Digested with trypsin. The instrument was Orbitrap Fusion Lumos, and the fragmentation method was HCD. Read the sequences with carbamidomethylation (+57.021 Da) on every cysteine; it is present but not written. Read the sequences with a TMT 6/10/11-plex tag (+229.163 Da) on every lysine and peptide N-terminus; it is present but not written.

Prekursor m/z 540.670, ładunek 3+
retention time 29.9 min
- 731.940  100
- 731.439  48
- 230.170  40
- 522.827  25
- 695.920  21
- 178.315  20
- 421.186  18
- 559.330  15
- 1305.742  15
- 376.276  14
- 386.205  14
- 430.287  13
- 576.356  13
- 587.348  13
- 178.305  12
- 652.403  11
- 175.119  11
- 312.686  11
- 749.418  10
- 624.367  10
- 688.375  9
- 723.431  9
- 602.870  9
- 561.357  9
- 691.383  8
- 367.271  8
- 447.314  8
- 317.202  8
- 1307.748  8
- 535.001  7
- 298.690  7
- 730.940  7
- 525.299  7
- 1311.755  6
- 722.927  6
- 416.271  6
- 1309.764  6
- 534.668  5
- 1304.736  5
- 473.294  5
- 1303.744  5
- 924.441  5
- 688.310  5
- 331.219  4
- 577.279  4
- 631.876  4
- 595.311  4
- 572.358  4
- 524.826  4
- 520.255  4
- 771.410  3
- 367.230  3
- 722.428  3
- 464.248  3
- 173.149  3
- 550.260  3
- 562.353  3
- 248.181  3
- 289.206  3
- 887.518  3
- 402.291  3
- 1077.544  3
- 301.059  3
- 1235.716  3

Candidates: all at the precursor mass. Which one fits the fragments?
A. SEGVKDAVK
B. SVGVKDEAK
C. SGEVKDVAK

Pick B, SVGVKDEAK. Matches among the b and y ions: 3 for A, 13 for B and 5 for C.

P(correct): 99%
Ions assigned:
376.276 → y1 +K
447.314 → y2 +A
576.356 → y3 +E
691.383 → y4 +D
524.826 → y5(2+) +K
602.870 → y7(2+) +GV
652.403 → y8(2+) +V
317.202 → b1 +S
416.271 → b2 +V
473.294 → b3 +G
572.358 → b4 +V
522.827 → b6(2+) +KD
587.348 → b7(2+) +E
430.287 → y2-NH3
559.330 → y3-NH3
289.206 → a1
534.668 → precursor-H2O(3+)
230.170 → whole tag
535.001 → precursor-H2O(3+)+i